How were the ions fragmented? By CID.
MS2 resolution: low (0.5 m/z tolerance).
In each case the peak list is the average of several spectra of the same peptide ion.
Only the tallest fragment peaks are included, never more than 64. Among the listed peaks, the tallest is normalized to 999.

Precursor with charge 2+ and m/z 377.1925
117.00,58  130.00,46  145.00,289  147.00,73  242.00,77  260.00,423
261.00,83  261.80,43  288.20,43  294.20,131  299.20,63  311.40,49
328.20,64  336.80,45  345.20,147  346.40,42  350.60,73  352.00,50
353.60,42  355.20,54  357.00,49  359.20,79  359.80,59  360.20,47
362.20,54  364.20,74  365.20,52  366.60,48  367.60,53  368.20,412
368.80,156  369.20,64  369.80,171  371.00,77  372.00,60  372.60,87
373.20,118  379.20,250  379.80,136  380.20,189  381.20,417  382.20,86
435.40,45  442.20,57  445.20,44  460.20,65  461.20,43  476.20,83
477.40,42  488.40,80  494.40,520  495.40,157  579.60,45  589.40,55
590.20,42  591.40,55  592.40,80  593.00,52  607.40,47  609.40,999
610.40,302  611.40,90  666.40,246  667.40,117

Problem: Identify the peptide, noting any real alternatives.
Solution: SGDLSFK
Estimated probability: 99%

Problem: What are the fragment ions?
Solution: {"609.40": "y5+", "494.40": "y4+", "260.00": "b3+", "381.20": "y3+", "368.20": "p-H2O++", "610.40": "y5+ isotope", "145.00": "b2+", "666.40": "y6+", "495.40": "y4+ isotope", "345.20": "a4+", "294.20": "y2+", "373.20": "b4+", "667.40": "y6+ isotope", "382.20": "y3+ isotope", "242.00": "b3-H2O+", "364.20": "y3-NH3+", "460.20": "b5+", "117.00": "a2+", "442.20": "b5-H2O+", "591.40": "y5-H2O+", "355.20": "b4-H2O+", "607.40": "b6+"}

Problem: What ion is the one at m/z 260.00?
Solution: The peak at m/z 260.00 is assigned to b3+, which represents the first 3 residues (SGD), charge 1+.